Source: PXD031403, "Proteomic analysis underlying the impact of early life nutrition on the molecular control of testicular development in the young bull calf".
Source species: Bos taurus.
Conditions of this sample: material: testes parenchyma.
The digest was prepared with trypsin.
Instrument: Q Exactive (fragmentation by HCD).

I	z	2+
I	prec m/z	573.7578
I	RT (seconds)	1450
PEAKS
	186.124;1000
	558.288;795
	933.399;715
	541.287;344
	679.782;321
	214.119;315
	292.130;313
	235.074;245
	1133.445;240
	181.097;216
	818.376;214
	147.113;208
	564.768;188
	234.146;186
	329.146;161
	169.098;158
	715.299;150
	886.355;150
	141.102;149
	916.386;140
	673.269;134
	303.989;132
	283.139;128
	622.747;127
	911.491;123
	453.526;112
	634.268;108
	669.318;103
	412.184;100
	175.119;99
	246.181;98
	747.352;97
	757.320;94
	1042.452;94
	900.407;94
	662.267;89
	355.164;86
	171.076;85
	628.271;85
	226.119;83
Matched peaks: 147.113 y1, 186.124 a2, 214.119 b2, 283.139 PGQ internal, 329.146 b3, 412.184 EPGQ internal, 558.288 y5, 669.318 y6-H2O, 818.376 y7, 933.399 y8
Peptide candidates:
- NVDMEPGQEK, strong
Modifications: none; Calculated mass: 1145.5023 Da; Mass error: -1.1 ppm; Share of listed intensity explained: 45%; Bonds covered: 4 of 9; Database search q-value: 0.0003; Organism: Bos taurus